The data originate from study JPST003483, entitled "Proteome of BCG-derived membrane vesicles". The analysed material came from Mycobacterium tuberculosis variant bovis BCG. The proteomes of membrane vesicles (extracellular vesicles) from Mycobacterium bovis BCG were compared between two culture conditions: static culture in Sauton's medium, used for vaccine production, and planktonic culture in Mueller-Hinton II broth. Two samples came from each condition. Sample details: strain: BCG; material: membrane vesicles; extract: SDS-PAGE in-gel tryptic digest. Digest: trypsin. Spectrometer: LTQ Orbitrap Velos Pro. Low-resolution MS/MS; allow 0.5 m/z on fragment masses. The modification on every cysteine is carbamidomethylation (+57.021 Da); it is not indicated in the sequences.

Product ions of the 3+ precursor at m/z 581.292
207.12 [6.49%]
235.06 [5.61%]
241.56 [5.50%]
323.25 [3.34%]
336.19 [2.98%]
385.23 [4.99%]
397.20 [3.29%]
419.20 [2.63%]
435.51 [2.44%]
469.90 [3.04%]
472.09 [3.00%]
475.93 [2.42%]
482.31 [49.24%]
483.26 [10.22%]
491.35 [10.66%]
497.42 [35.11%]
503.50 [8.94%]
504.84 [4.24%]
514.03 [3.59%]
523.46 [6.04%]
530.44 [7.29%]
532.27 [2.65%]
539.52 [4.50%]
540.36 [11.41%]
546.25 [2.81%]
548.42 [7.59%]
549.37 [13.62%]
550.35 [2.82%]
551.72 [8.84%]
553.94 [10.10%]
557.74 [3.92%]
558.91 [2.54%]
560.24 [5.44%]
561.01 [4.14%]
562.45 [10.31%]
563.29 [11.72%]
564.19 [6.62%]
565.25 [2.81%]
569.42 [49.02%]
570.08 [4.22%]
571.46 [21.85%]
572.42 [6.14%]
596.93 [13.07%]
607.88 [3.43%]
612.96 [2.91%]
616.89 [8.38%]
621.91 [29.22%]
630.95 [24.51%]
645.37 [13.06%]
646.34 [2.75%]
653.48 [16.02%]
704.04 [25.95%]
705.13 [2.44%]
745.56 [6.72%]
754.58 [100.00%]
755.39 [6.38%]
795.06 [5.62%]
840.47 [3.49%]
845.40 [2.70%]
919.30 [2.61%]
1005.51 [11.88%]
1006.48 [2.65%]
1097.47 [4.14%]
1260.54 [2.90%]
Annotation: 207.12 is a2 | 235.06 is b2 | 323.25 is y5++ | 336.19 is b3 | 385.23 is y3 | 419.20 is b4-H2O | 482.31 is y4 | 483.26 is y4 13C | 497.42 is y12-H2O+++ | 503.50 is y12+++ | 523.46 is y8++ | 532.27 is b5-H2O | 540.36 is b9-H2O++ | 549.37 is b9++ | 551.72 is y13-H2O+++ | 596.93 is y9++ | 621.91 is b10-H2O++ | 630.95 is b10++ | 645.37 is y5 | 646.34 is y5 13C | 653.48 is y10++ | 704.04 is y11++ | 754.58 is y12++ | 1097.47 is b9 | 1260.54 is b10
Proposed peptide: AYTTLM[Oxidation]RDEYPPLR
Reliability: 99%
Chemical formula: C77H120N20O24S
Calculated mass: 1740.8505 Da
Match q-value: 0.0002
Measured neutral mass: 1740.854 Da